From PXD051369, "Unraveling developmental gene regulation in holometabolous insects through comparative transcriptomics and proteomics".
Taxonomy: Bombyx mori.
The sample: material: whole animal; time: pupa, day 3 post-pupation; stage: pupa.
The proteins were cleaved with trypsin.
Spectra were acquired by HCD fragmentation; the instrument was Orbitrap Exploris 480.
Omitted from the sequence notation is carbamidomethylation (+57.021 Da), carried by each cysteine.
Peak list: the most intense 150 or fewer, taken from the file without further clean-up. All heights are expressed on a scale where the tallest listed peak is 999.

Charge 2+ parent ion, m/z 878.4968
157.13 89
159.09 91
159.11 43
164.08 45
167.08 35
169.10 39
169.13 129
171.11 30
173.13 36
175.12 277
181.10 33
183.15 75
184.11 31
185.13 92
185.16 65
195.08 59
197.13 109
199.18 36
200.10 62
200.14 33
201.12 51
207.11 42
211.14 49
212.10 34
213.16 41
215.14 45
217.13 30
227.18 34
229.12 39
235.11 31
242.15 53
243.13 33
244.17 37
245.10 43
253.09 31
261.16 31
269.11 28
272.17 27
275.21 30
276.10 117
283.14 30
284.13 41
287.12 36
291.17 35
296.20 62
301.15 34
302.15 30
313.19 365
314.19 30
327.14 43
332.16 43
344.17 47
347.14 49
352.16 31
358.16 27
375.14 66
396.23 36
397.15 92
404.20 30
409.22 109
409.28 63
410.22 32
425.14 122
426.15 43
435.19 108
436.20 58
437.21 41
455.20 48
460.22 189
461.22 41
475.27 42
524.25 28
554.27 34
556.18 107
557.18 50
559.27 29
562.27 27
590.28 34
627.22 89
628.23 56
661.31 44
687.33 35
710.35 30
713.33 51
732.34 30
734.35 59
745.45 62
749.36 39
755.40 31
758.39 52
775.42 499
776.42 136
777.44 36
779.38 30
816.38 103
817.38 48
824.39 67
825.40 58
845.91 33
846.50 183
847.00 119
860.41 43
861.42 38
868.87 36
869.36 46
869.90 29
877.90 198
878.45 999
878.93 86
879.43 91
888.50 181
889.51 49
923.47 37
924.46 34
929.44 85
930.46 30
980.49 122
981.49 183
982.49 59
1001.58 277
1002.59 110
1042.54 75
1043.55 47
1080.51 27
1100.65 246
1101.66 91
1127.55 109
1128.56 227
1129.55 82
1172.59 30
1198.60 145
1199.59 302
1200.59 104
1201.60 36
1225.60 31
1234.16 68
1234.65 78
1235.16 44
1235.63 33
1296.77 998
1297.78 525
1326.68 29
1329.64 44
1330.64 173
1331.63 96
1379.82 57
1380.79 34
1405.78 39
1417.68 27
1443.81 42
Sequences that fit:
1. IAQM(+15.99)PVVLIPIQFDR, probability 0.99
Monoisotopic mass: 1754.9753 Da; Precursor mass error: +2.1 ppm; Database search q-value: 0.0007; Residues the ladder does not order: I1-A2, P5-V6, P10-D14
Fragment matches:
  175.12 y1+
  775.42 y6+
  888.50 y7+
  1001.58 y8+
  1100.65 y9+
  1296.77 y11+
  1443.81 y12+
  185.13 b2+
  313.19 b3+
  460.22 b4+
  758.39 y6-NH3+
  1379.82 y12-CH4SO+
  777.44 y13-H2O++
  396.23 b4-CH4SO+
  157.13 a2+
  846.50 p-CH4SO++
  296.20 PVV internal
  344.17 M(+15.99)PV internal
  347.14 AQM(+15.99) internal
  409.28 PVVL internal
  776.42 y6+ iso1
  847.00 p-CH4SO++ iso1
  889.51 y7+ iso1
  1002.59 y8+ iso1
  1101.66 y9+ iso1
  1297.78 y11+ iso1